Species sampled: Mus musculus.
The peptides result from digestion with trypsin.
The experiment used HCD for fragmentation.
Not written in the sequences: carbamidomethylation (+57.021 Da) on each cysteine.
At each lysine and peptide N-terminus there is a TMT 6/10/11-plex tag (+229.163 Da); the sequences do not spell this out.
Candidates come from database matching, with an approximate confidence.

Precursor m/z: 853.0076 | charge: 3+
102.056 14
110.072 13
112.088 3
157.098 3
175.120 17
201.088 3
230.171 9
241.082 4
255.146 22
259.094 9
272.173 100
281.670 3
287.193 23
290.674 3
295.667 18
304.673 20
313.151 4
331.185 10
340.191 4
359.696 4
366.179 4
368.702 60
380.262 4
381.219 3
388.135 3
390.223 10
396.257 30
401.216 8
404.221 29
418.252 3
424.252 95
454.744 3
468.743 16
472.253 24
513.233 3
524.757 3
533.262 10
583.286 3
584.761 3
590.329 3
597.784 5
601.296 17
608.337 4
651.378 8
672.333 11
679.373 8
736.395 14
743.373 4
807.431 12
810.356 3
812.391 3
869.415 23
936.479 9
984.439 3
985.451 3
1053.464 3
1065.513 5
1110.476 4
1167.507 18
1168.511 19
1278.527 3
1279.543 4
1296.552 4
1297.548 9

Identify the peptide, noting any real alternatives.
#1 GHPSAGAEEEGGS[Phospho]DGS[Phospho]AAEAEPR [firm, 99%]

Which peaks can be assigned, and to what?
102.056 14 imm(E)
110.072 13 imm(H)
112.088 3 imm(R-NH3)
157.098 3 none
175.120 17 y1
201.088 3 int(AE)
230.171 9 whole tag
241.082 4 int(EE-H2O)
255.146 22 y2-NH3
259.094 9 int(EE)
272.173 100 y2
281.670 3 none
287.193 23 b1
290.674 3 none
295.667 18 b4-H2O²⁺
304.673 20 b4²⁺
313.151 4 int(PSAG)
331.185 10 b5-H2O²⁺
340.191 4 b5²⁺
359.696 4 b6-H2O²⁺
366.179 4 none
368.702 60 b6²⁺
380.262 4 none
381.219 3 none
388.135 3 int(EEE)
390.223 10 none
396.257 30 a2
401.216 8 y3
404.221 29 b7²⁺
418.252 3 none
424.252 95 b2
454.744 3 none
468.743 16 b8²⁺
472.253 24 y4
513.233 3 int(PSAGAE)
524.757 3 none
533.262 10 b9²⁺
583.286 3 y5-H2O
584.761 3 none
590.329 3 b4-H2O
597.784 5 b10²⁺
601.296 17 y5
608.337 4 b4
651.378 8 a5
672.333 11 y6
679.373 8 b5
736.395 14 b6
743.373 4 y7
807.431 12 b7
810.356 3 none
812.391 3 y8-H3PO4
869.415 23 y9-H3PO4
936.479 9 b8
984.439 3 y10-H3PO4
985.451 3 y10-H3PO4 13C
1053.464 3 none
1065.513 5 b9
1110.476 4 none
1167.507 18 none
1168.511 19 none
1278.527 3 none
1279.543 4 none
1296.552 4 none
1297.548 9 none

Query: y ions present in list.
y1, y2, y3, y4, y5, y6 and y7.